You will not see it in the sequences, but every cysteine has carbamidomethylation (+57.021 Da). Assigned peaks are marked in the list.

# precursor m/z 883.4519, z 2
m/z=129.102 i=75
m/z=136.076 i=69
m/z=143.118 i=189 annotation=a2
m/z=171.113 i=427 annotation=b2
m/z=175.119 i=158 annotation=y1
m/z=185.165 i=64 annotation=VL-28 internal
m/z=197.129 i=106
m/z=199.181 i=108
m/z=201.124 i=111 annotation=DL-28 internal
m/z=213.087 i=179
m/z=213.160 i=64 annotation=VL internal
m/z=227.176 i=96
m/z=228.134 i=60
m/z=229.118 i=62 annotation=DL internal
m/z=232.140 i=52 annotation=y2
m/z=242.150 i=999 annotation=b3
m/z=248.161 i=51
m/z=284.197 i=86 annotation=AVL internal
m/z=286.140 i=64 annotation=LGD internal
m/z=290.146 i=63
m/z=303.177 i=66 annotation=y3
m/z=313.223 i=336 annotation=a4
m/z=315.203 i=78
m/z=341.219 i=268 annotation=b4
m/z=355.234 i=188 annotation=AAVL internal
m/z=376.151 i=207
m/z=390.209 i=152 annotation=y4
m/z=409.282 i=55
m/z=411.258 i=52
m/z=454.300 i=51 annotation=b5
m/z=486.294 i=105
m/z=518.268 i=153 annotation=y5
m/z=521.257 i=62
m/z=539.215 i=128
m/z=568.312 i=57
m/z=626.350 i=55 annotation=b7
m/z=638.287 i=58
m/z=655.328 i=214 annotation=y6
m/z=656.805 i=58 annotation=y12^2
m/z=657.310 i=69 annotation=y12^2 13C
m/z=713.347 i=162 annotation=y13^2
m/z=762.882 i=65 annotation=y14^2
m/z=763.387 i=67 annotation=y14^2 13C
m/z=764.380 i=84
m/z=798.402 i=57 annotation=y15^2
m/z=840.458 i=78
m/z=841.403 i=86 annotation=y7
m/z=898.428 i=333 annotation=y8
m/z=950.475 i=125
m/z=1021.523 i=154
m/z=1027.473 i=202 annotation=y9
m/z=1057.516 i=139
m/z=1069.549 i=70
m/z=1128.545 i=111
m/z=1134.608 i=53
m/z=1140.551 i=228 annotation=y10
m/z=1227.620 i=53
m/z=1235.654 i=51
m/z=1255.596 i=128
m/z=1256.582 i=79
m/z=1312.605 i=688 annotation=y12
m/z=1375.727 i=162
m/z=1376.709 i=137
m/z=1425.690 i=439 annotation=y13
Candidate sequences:
#1 VAAVLGDLEGWHQSAGR: very high, 99%
Modified residues: none | Molecular formula: C77H120N24O24 | Theoretical neutral mass: 1764.8907 Da | Error: -0.8 ppm | Intensity explained: 67% | Protein match: Alpha-2-macroglobulin (MXAN_2974, Q1D840) | Protein positions: 248-264 | Organism: Myxococcus xanthus | Precursor neutral mass: 1764.889 Da

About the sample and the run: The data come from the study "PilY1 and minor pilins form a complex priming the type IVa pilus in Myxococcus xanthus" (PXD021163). The origin of the sample is Myxococcus xanthus DK 1622. Sample details: strain: DK1622 derivative. Digestion enzyme: trypsin. The data come from Q Exactive.